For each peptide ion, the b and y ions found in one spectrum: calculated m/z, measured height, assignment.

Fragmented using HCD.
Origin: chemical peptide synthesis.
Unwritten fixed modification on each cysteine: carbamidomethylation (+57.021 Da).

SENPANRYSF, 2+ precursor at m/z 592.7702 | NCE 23
166.086 ... 20.00 (y1)
217.082 ... 45.00 (b2)
253.118 ... 33.01 (y2)
331.125 ... 29.00 (b3)
416.182 ... 4.00 (y3)
427.711 ... 26.00 (y7^2)
466.715 ... 8.00 (b8^2)
484.733 ... 71.00 (y8^2)
499.215 ... 3.00 (b5)
510.231 ... 50.98 (b9^2)
549.254 ... 2.00 (y9^2)
572.283 ... 7.00 (y4)
613.258 ... 6.00 (b6)
686.326 ... 12.00 (y5)
757.363 ... 8.00 (y6)
769.359 ... 6.00 (b7)
854.416 ... 100.00 (y7)
932.422 ... 22.00 (b8)
968.458 ... 32.01 (y8)
1019.454 ... 11.00 (b9)

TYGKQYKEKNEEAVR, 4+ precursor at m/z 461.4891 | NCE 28
175.119 ... 2.00 (y1)
265.118 ... 5.00 (b2)
274.187 ... 1.00 (y2)
345.224 ... 6.00 (y3)
423.227 ... 1.00 (y7^2)
457.230 ... 26.00 (b11^3)
474.267 ... 5.00 (y4)
487.749 ... 2.00 (y8^2)
507.939 ... 3.00 (y12^3)
526.946 ... 100.00 (y13^3)
551.796 ... 3.00 (y9^2)
581.300 ... 33.01 (y14^3)
603.310 ... 3.00 (y5)
633.328 ... 4.00 (y10^2)
697.357 ... 5.00 (y11^2)
717.353 ... 2.00 (y6)

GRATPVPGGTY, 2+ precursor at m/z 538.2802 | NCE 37
182.081 ... 56.01 (y1)
214.130 ... 7.00 (b2)
242.137 ... 12.00 (b5^2)
283.129 ... 20.00 (y2)
291.672 ... 2.00 (b6^2)
340.150 ... 3.00 (y3)
340.198 ... 2.00 (b7^2)
386.215 ... 18.99 (b4)
397.172 ... 1.00 (y4)
447.743 ... 1.00 (b10^2)
483.267 ... 6.00 (b5)
494.225 ... 38.99 (y5)
582.336 ... 100.00 (b6)
736.410 ... 8.00 (b8)
793.432 ... 14.00 (b9)
894.479 ... 4.00 (b10)

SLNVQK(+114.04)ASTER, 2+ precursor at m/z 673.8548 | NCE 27
175.119 ... 9.00 (y1)
201.123 ... 17.00 (b2)
304.162 ... 6.00 (y2)
315.166 ... 43.99 (b3)
405.209 ... 13.00 (y3)
414.235 ... 24.00 (b4)
467.241 ... 12.00 (y7^2)
492.241 ... 32.01 (y4)
516.775 ... 21.00 (y8^2)
542.293 ... 9.00 (b5)
563.278 ... 62.99 (y5)
573.797 ... 70.02 (y9^2)
630.339 ... 6.00 (y10^2)
784.431 ... 12.00 (b6)
805.416 ... 56.98 (y6)
855.468 ... 9.00 (b7)
933.475 ... 100.00 (y7)
942.500 ... 4.00 (b8)
1032.543 ... 54.98 (y8)
1146.586 ... 28.00 (y9)
1172.591 ... 2.00 (b10)

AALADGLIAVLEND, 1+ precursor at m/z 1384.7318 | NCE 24
442.230 ... 2.00 (b5)
490.214 ... 2.00 (y4)
499.251 ... 2.00 (b6)
589.283 ... 2.00 (y5)
612.335 ... 30.00 (b7)
660.320 ... 9.00 (y6)
725.419 ... 50.98 (b8)
773.404 ... 10.00 (y7)
796.456 ... 56.01 (b9)
886.488 ... 1.00 (y8)
895.525 ... 100.00 (b10)
943.509 ... 4.00 (y9)
1008.609 ... 37.01 (b11)
1058.536 ... 2.00 (y10)
1129.573 ... 2.00 (y11)
1137.651 ... 24.00 (b12)
1242.658 ... 2.00 (y12)
1251.694 ... 8.00 (b13)

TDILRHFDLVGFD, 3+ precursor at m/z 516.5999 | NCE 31
134.045 ... 40.99 (y1)
217.082 ... 2.00 (b2)
281.113 ... 7.00 (y2)
330.166 ... 2.00 (b3)
442.243 ... 3.00 (b7^2)
499.756 ... 100.00 (b8^2)
556.298 ... 46.00 (b9^2)
599.351 ... 1.00 (b5)
605.833 ... 11.00 (b10^2)
634.343 ... 40.99 (b11^2)
707.878 ... 2.00 (b12^2)
736.410 ... 3.00 (b6)
998.505 ... 6.00 (b8)
1111.589 ... 3.00 (b9)
1267.679 ... 5.00 (b11)

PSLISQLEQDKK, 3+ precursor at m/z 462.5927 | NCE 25
138.108 ... 4.00 (y2^2)
147.113 ... 9.00 (y1)
185.092 ... 18.01 (b2)
259.650 ... 3.00 (y4^2)
275.208 ... 38.99 (y2)
298.176 ... 17.00 (b3)
324.172 ... 4.00 (y5^2)
380.714 ... 11.00 (y6^2)
390.235 ... 6.00 (y3)
411.260 ... 26.00 (b4)
444.743 ... 3.00 (y7^2)
488.259 ... 21.00 (y8^2)
498.292 ... 8.00 (b5)
518.293 ... 22.00 (y4)
544.801 ... 28.00 (y9^2)
601.343 ... 43.99 (y10^2)
626.351 ... 28.00 (b6)
644.859 ... 100.00 (y11^2)
647.336 ... 43.99 (y5)
739.435 ... 8.00 (b7)
760.420 ... 27.00 (y6)
868.477 ... 3.00 (b8)
888.479 ... 3.00 (y7)
975.511 ... 13.00 (y8)
1088.595 ... 3.00 (y9)
1111.563 ... 2.00 (b10)

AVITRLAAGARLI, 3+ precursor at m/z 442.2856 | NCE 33
132.102 ... 1.00 (y1)
171.113 ... 8.00 (b2)
245.186 ... 2.00 (y2)
470.806 ... 2.00 (y9^2)
521.330 ... 37.01 (y10^2)
529.346 ... 5.00 (y5)
541.346 ... 1.00 (b5)
577.872 ... 100.00 (y11^2)
600.383 ... 5.00 (y6)
627.406 ... 6.00 (y12^2)
671.420 ... 4.00 (y7)
784.504 ... 3.00 (y8)

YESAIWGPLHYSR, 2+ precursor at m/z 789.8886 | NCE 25
175.119 ... 3.00 (y1)
262.151 ... 5.00 (y2)
293.113 ... 18.01 (b2)
380.145 ... 8.00 (b3)
415.219 ... 1.00 (y7^2)
425.214 ... 9.00 (y3)
451.182 ... 18.01 (b4)
508.259 ... 11.00 (y8^2)
562.273 ... 9.00 (y4)
564.266 ... 16.00 (b5)
564.801 ... 10.00 (y9^2)
600.320 ... 6.00 (y10^2)
643.836 ... 32.01 (y11^2)
675.357 ... 1.00 (y5)
708.357 ... 6.00 (y12^2)
750.346 ... 9.00 (b6)
772.410 ... 31.01 (y6)
807.367 ... 5.00 (b7)
829.432 ... 77.98 (y7)
1015.511 ... 100.00 (y8)
1128.595 ... 20.00 (y9)
1154.563 ... 5.00 (b10)
1199.632 ... 4.00 (y10)
1286.664 ... 16.00 (y11)
1317.626 ... 4.00 (b11)
1404.658 ... 1.00 (b12)